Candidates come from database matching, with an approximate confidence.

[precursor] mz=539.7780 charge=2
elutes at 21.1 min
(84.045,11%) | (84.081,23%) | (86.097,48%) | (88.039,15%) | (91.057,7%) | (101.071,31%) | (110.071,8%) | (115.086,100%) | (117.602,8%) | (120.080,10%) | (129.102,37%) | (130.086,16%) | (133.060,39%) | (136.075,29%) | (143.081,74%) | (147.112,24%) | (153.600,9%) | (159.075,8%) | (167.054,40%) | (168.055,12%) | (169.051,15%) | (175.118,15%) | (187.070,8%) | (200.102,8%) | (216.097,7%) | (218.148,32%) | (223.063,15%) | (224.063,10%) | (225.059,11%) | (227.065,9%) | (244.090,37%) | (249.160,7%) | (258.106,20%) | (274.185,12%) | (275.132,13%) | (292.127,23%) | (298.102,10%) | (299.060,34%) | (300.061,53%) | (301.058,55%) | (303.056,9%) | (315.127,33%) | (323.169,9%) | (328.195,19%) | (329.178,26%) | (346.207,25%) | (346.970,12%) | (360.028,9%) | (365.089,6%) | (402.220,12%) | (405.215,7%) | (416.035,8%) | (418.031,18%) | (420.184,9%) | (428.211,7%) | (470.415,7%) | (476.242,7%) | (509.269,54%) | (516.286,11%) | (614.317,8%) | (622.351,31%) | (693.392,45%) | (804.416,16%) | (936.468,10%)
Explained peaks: [(147.112, "y1 +K"), (218.148, "y2 +A"), (346.207, "y3 +Q"), (509.269, "y4 +Y"), (622.351, "y5 +L"), (693.392, "y6 +A"), (936.468, "y8 +DQ"), (143.081, "b2 +AA"), (258.106, "b3 +D"), (129.102, "y1-H2O"), (130.086, "y1-NH3"), (328.195, "y3-H2O"), (329.178, "y3-NH3"), (804.416, "y7-NH3"), (115.086, "a2"), (159.075, "int. AD-CO"), (187.070, "int. AD"), (200.102, "int. QA"), (216.097, "int. DQ-CO"), (244.090, "int. DQ"), (292.127, "int. YQ"), (315.127, "int. ADQ"), (428.211, "int. DQAL"), (84.045, "Q-NH3 immonium"), (84.081, "K-NH3 immonium"), (86.097, "L/I immonium"), (88.039, "D immonium"), (101.071, "Q immonium"), (136.075, "Y immonium")]
Suggested sequence: AADQALYQAK
Est. probability: 99%
Molecular formula: C47H75N13O16
Calculated monoisotopic mass: 1077.5455 Da
Matched intensity: 61%
Bonds covered: 8 of 9
Neutral mass: 1077.541 Da
Residues whose order the peaks leave open: none

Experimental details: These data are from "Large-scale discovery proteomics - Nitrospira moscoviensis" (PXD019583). The sample material stems from Nitrospira moscoviensis. Sample details: run type: fraction series; strain: M-1; genome: NZ_CP011801.1; material: cells; medium: NOB mineral salts medium with nitrite; setting: membrane bioreactor, steady state; extract: soluble protein fraction, high pH reversed-phase fractionated; fraction: high pH fraction 2. Digest: trypsin. Note that the instrument was Q Exactive.